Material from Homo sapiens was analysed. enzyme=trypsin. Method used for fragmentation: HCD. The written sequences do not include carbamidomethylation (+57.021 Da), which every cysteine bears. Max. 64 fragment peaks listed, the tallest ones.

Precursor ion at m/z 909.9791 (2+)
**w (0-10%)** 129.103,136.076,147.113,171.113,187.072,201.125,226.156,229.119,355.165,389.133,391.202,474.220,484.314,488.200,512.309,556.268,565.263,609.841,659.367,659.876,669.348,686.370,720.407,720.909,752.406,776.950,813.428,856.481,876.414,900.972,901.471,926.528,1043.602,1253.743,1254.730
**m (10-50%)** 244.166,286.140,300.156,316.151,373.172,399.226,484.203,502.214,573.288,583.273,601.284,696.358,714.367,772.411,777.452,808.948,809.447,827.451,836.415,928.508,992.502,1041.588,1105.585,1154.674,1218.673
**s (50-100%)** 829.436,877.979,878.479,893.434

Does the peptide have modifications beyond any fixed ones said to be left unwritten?
Yes. Modification(s): oxidation on M15.

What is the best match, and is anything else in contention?
#1 SDIGEVILVGGMTRM(ox)PK (probable)
#2 SDIGEVILVGGM(ox)TRMPK (unlikely)
Localization is not certain.

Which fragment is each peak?
129.103 [y1-H2O]; 147.113 [y1]; 171.113 [IG internal]; 187.072 [GE internal]; 201.125 [DI-CO internal]; 226.156 [y2-H2O]; 229.119 [DI internal]; 244.166 [y2]; 286.140 [DIG internal]; 300.156 [IGE internal]; 316.151 [b3]; 355.165 [b4-H2O]; 373.172 [b4]; 391.202 [y3]; 399.226 [IGEV internal]; 474.220 [a5]; 484.203 [b5-H2O]; 502.214 [b5]; 573.288 [a6]; 583.273 [b6-H2O]; 601.284 [b6]; 609.841 [y11++]; 659.367 [y12++]; 686.370 [a7]; 696.358 [b7-H2O]; 714.367 [b7]; 720.407 [y14-CH4SO++]; 720.909 [y14-CH4SO++ isotope]; 752.406 [y14++]; 772.411 [y7-CH4SO]; 776.950 [y15-CH4SO++]; 777.452 [y15-CH4SO++ isotope]; 808.948 [y15++]; 809.447 [b8-H2O]; 827.451 [b8]; 829.436 [y8-CH4SO]; 836.415 [y7]; 876.414 [y8-NH3]; 877.979 [prec-CH4SO++]; 878.479 [prec-CH4SO++ isotope]; 893.434 [y8]; 900.972 [prec-H2O++]; 901.471 [prec-NH3++]; 926.528 [b9]; 928.508 [y9-CH4SO]; 992.502 [y9]; 1041.588 [y10-CH4SO]; 1105.585 [y10]; 1154.674 [y11-CH4SO]; 1218.673 [y11]; 1253.743 [y12-CH4SO]

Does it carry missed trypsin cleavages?
After R14; 1 in total.